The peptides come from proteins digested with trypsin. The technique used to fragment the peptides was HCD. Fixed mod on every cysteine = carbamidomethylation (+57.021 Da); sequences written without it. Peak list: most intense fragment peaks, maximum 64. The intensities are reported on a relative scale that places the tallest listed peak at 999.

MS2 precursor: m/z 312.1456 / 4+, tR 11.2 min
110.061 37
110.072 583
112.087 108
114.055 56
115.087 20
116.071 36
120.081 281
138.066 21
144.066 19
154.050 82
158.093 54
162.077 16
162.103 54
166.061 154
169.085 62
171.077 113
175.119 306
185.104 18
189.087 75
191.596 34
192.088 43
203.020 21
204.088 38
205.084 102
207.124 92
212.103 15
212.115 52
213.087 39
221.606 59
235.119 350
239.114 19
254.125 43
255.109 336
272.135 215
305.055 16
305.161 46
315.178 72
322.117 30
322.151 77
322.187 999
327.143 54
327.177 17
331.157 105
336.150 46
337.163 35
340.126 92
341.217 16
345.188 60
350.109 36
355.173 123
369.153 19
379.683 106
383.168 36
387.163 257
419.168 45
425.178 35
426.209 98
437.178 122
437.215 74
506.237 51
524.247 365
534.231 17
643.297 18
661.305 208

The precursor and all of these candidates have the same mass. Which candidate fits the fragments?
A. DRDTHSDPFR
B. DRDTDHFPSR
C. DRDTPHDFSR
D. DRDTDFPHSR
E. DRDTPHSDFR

E - DRDTPHSDFR. Matched b and y ions by option: 5 for A, 4 for B, 7 for C, 4 for D and 9 for E.

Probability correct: 99%
Peak annotations:
mz,ion
322.187,y2
110.072,imm. H
524.247,y4
235.119,int. PH
255.109,b2-NH3
175.119,y1
120.081,imm. F
387.163,b3
272.135,b2
661.305,y5
437.178,int. PHSD
112.087,imm. R-NH3
379.683,y6²⁺
331.157,y5²⁺
340.126,int. HSD
207.124,int. PH-CO
322.151,y5-H2O²⁺
437.215,y3
158.093,y1-NH3
506.237,y4-H2O
305.161,y2-NH3
254.125,b2-H2O
322.117,int. HSD-H2O
369.153,b3-H2O
643.297,y5-H2O